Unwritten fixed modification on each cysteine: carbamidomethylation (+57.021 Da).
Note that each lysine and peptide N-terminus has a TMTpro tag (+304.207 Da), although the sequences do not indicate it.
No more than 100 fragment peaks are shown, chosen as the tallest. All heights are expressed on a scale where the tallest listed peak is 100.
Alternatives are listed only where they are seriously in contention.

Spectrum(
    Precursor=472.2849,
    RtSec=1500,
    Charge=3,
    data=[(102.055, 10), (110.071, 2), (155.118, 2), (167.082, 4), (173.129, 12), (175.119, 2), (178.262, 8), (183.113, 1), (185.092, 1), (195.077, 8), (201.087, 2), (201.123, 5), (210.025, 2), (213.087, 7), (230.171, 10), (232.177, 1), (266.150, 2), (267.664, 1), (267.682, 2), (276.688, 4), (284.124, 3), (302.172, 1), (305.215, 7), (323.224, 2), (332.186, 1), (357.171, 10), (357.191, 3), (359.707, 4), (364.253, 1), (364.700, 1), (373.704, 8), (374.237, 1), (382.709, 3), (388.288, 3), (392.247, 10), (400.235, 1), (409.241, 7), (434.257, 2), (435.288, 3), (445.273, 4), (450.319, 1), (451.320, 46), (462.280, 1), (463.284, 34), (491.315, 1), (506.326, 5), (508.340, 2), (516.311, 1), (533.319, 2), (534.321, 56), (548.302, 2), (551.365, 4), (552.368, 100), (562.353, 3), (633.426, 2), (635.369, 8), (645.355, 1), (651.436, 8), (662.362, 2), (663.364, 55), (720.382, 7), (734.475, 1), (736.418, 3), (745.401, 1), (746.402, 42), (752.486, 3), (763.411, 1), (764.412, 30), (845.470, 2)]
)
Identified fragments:
  552.368 y2
  534.321 b3
  663.364 b4
  451.320 y1
  746.402 b5-H2O
  463.284 b2
  764.412 b5
  173.129 int(TV-CO)
  392.247 b1
  102.055 immonium E
  651.436 y3
  635.369 a4
  305.215 whole tag
  506.326 a3
  201.123 int(TV)
  445.273 b2-H2O
  276.688 y2++
  736.418 a5
  435.288 a2
  752.486 y4
  201.087 int(AE)
  267.682 y2-H2O++
  633.426 y3-H2O
  845.470 b6-H2O
  734.475 y4-H2O
  302.172 int(TVT)
  183.113 int(TV-H2O)
  516.311 b3-H2O
  645.355 b4-H2O
  364.253 a1
Sequence: SAAETVTK
Reliability: high, 99%
Chemical formula: C49[13C]14H109N11[15N]4O20
Theoretical neutral mass: 1413.8324 Da
Precursor mass error: +0.3 ppm
Explained intensity: 78%
Bond coverage: 7 of 7
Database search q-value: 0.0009
Precursor neutral mass: 1413.833 Da

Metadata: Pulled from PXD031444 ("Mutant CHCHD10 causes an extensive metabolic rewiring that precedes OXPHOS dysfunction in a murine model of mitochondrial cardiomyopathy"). The specimen is from Mus musculus. Conditions of this sample: material: heart. Digestion of the proteins employed trypsin. The peptide ions were fragmented by HCD; the mass spectrometer was Orbitrap Fusion Lumos.